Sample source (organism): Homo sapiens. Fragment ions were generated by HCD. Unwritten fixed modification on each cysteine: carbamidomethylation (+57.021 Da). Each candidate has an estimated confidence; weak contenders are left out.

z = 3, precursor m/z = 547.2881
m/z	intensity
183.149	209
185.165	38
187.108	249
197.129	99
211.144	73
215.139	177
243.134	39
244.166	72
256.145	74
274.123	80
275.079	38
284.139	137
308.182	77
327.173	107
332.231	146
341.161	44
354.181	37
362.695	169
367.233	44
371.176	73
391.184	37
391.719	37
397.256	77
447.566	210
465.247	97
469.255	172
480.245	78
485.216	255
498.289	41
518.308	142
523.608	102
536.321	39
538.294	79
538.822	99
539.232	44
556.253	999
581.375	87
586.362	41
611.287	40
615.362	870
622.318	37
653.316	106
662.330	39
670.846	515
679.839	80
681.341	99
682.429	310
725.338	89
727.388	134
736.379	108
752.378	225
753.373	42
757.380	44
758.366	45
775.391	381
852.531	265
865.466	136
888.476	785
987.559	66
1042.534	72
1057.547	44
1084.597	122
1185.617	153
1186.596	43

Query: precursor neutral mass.
Taking the proton mass 1.00728 off the m/z and then multiplying by 3 gives 1638.842 Da.

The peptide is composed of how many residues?
Length: 14 residues.

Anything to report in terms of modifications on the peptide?
Negative.

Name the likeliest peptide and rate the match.
#1 APICNPVLCPWGKK | 0.99

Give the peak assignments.
183.15 (PI-CO internal), 197.13 (PV internal), 211.14 (PI internal), 256.15 (PW-CO internal), 274.12 (IC internal), 275.08 (CN internal), 284.14 (PW internal), 308.18 (y5++), 332.23 (y3+), 341.16 (PWG internal), 371.18 (PIC internal), 469.26 (PWGK internal), 485.22 (PICN internal), 518.31 (y4+), 523.61 (y13+++), 539.23 (b5-NH3+), 556.25 (b5+), 615.36 (y5+), 653.32 (b6+), 679.84 (y11++), 681.34 (PICNPV internal), 736.38 (y12++), 752.38 (b7+), 753.37 (PVLCPW internal), 758.37 (y6-NH3+), 775.39 (y6+), 865.47 (b8+), 888.48 (y7+), 987.56 (y8+), 1084.60 (y9+)